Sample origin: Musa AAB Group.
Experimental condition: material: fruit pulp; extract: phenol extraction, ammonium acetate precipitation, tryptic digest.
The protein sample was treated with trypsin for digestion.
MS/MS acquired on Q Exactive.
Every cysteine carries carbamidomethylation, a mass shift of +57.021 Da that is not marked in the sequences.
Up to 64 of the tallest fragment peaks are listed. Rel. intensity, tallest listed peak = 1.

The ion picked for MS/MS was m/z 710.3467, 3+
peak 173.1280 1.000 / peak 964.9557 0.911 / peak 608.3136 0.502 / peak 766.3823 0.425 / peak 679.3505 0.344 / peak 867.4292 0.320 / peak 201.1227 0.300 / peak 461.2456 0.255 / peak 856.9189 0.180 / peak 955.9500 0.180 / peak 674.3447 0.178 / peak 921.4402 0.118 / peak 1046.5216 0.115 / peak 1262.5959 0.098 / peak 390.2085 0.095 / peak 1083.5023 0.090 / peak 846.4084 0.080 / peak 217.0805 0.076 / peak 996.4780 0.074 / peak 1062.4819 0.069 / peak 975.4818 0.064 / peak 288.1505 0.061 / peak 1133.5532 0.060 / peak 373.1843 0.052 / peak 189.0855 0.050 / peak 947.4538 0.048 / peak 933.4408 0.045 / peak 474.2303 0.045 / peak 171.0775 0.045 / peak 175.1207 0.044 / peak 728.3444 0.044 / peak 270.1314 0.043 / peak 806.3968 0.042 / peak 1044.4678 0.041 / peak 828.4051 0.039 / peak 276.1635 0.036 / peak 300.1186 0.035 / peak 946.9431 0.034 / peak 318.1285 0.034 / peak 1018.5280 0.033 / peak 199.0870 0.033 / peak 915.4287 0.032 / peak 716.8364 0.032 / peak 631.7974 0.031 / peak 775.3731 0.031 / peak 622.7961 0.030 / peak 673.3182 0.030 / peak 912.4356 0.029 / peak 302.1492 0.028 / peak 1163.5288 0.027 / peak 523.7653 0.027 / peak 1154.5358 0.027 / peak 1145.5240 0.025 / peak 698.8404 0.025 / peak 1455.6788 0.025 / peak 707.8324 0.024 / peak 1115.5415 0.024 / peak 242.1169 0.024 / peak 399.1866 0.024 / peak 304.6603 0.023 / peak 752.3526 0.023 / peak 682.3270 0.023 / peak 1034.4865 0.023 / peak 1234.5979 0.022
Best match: SLSETRPGFASETSAFANTR, 99%
PTMs: none; Elemental formula: C90H141N27O33; Precursor mass error: -0.1 ppm; Explained intensity: 90%; Observed mass: 2128.018 Da
Assignments: 171.0775 = int. TS-H2O, 173.1280 = a2, 175.1207 = y1, 189.0855 = int. TS, 201.1227 = b2, 217.0805 = int. SE, 276.1635 = y2, 300.1186 = int. SET-H2O, 302.1492 = int. PGF, 304.6603 = y5++, 318.1285 = int. SET, 373.1843 = y3-NH3, 390.2085 = y3, 399.1866 = b4-H2O, 461.2456 = y4, 474.2303 = int. SETR, 523.7653 = b10++, 608.3136 = y5, 622.7961 = b12-H2O++, 631.7974 = b12++, 673.3182 = b13-H2O++, 674.3447 = b6, 679.3505 = y6, 682.3270 = b13++, 716.8364 = b14-H2O++, 728.3444 = y14++, 752.3526 = b15-H2O++, 766.3823 = y7, 806.3968 = y15++, 856.9189 = y16++, 867.4292 = y8, 912.4356 = y17-H2O++, 921.4402 = y17++, 955.9500 = y18-H2O++, 964.9557 = y18++, 975.4818 = b9, 996.4780 = y9, 1018.5280 = a10, 1046.5216 = b10, 1083.5023 = y10, 1115.5415 = b11-H2O, 1133.5532 = b11, 1154.5358 = y11, 1234.5979 = a12, 1262.5959 = b12, 1455.6788 = y14